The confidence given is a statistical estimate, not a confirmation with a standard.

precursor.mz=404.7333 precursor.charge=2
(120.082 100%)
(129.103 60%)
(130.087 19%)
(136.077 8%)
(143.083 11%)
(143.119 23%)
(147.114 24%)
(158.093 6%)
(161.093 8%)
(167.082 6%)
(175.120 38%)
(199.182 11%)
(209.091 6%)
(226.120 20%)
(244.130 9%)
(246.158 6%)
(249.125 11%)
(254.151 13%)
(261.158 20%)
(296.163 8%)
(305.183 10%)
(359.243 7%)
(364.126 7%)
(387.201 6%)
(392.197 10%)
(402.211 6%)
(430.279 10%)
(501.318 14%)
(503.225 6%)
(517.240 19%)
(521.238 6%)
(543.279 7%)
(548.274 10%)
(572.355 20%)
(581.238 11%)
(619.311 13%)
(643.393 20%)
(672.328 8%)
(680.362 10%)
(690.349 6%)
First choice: KFIDTGK
Assignment confidence: 0.90
Not ruled out: none
Formula: C37H61N9O11
Calculated monoisotopic mass: 807.4491 Da
Precursor mass error: +3.7 ppm
Intensity explained: 38%
Neutral mass: 807.452 Da
Marked peaks:
(120.082 100%) [immonium F]
(129.103 60%) [y1-18]
(130.087 19%) [y1-17]
(136.077 8%) [unknown]
(143.083 11%) [unknown]
(143.119 23%) [unknown]
(147.114 24%) [y1]
(158.093 6%) [unknown]
(161.093 8%) [unknown]
(167.082 6%) [unknown]
(175.120 38%) [unknown]
(199.182 11%) [unknown]
(209.091 6%) [unknown]
(226.120 20%) [unknown]
(244.130 9%) [b4-17^2+]
(246.158 6%) [unknown]
(249.125 11%) [unknown]
(254.151 13%) [unknown]
(261.158 20%) [unknown]
(296.163 8%) [unknown]
(305.183 10%) [y3]
(359.243 7%) [unknown]
(364.126 7%) [unknown]
(387.201 6%) [unknown]
(392.197 10%) [unknown]
(402.211 6%) [unknown]
(430.279 10%) [unknown]
(501.318 14%) [unknown]
(503.225 6%) [unknown]
(517.240 19%) [unknown]
(521.238 6%) [unknown]
(543.279 7%) [unknown]
(548.274 10%) [unknown]
(572.355 20%) [unknown]
(581.238 11%) [unknown]
(619.311 13%) [unknown]
(643.393 20%) [unknown]
(672.328 8%) [unknown]
(680.362 10%) [y6]
(690.349 6%) [unknown]

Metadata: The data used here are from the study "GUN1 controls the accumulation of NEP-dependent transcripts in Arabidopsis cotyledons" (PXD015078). In terms of species, the sample is from Arabidopsis thaliana. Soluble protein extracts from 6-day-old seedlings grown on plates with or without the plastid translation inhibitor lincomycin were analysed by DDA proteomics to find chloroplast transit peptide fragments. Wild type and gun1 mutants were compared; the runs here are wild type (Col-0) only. Sample details: strain: Col-0; genotype: wild type; material: seedlings (cotyledons); treatment: lincomycin; time: 6 days after sowing; extract: soluble protein fraction. Digestion of the proteins employed trypsin. The peptides were measured on Q Exactive.